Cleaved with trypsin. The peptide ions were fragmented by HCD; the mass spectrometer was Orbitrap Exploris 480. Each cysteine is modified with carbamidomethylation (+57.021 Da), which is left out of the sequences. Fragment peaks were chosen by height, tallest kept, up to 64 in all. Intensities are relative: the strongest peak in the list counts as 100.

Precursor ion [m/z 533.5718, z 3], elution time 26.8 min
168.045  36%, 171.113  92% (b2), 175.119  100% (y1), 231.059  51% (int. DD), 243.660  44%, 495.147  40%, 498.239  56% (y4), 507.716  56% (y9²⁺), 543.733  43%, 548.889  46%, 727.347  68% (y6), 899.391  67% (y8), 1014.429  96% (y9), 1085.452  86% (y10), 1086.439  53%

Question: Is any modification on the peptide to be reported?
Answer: No, nothing to report.

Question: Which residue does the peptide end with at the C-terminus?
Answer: Arginine (R)

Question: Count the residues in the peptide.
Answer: 15 amino acid residues.

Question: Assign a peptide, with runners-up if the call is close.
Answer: AVDDIADGDTQHADR (99%)

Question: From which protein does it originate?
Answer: Phytoene synthase (crtB, Q1LFR0), residues 48 to 62.

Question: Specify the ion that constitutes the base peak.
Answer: m/z 175.119 represents y1, namely the last residue (R), charge 1+.

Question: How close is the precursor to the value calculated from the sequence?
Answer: By calculation the m/z is 533.5729, which means an error of -2.0 ppm.

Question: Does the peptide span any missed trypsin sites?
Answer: No missed cleavages.